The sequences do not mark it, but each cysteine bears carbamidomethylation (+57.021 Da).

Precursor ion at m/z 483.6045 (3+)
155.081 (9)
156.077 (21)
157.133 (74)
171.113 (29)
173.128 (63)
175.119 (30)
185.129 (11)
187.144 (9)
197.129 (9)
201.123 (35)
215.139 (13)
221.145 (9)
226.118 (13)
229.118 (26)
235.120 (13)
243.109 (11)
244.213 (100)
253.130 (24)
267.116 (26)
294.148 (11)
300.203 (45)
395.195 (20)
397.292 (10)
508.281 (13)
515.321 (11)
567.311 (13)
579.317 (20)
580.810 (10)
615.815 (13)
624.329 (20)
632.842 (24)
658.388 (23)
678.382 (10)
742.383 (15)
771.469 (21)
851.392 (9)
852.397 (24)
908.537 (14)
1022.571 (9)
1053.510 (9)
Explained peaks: y1 +R (175.119), y5 (658.388), y6 +I (771.469), y7 +H (908.537), y8 +N (1022.571), y10^2 +NQ (632.842), b2 +AL (185.129), y9-NH3^2 (567.311), y10-NH3^2 (624.329), a2 (157.133)
Proposed peptides:
  ALNQNHIQLLER (prob. 0.99)
Mods: none; Molecular formula: C62H105N21O19; Precursor error: +1.5 ppm; Matched intensity: 27%; From protein: Scavenger mRNA decapping enzyme, putative (EHI_169590, C4M8V3); Taxon: Entamoeba histolytica

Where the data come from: Source organism: Entamoeba histolytica HM-1:IMSS. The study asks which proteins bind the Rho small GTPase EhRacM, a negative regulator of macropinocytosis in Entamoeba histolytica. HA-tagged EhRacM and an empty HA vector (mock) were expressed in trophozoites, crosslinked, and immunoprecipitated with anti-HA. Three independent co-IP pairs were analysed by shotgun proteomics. Digested with trypsin. Which instrument? Orbitrap Fusion Lumos.